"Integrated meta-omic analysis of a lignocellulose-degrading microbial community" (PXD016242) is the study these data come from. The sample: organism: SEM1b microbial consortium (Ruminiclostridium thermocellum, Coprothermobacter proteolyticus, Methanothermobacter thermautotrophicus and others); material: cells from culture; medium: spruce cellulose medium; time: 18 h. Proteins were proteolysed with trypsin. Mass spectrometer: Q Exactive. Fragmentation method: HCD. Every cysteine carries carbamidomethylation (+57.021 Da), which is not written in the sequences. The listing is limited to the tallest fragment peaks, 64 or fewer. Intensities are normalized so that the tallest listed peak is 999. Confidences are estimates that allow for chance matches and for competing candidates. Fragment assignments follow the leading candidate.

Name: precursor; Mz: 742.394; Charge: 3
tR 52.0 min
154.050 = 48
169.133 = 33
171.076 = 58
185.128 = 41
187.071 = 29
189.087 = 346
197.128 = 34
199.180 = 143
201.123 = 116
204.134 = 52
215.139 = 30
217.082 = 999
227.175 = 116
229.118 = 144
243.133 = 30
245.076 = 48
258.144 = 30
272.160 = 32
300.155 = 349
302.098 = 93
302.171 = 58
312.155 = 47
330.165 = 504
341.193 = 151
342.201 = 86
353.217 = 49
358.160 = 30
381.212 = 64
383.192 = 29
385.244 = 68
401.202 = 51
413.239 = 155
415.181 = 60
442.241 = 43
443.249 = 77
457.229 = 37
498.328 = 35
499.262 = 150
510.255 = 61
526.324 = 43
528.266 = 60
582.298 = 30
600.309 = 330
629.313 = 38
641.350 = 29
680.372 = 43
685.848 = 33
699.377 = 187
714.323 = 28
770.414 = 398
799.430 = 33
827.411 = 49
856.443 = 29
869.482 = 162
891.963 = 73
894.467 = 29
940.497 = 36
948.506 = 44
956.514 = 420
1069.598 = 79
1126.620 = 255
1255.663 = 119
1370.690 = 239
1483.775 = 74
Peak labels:
mz,ion
204.134,y2
341.193,y3
442.241,y4
499.262,y5
600.309,y6
699.377,y7
770.414,y8
869.482,y9
956.514,y10
1069.598,y11
1126.620,y12
1255.663,y13
1370.690,y14
685.848,y14 2+
1483.775,y15
856.443,y17 2+
891.963,y18 2+
948.506,y19 2+
217.082,b2
330.165,b3
443.249,b4
629.313,b6
582.298,y6-H2O
312.155,b3-H2O
189.087,a2
302.171,a3
185.128,int. LA
187.071,int. AD
199.180,int. IL-CO
201.123,int. LS
215.139,int. EI-CO
227.175,int. IL
229.118,int. DL
243.133,int. EI
245.076,int. DE
258.144,int. GLS
272.160,int. AVT
300.155,int. LAD
302.098,int. DEG
342.201,int. DLL
358.160,int. LDE
413.239,int. ILAD
415.181,int. LDEG
457.229,int. DLLD
Rank 1: SEILADLLDEGLSVAVTGTHGK (99%)
Modified residues: none | Elemental formula: C96H161N25O35 | Monoisotopic mass: 2224.1587 Da | Intensity explained: 88% | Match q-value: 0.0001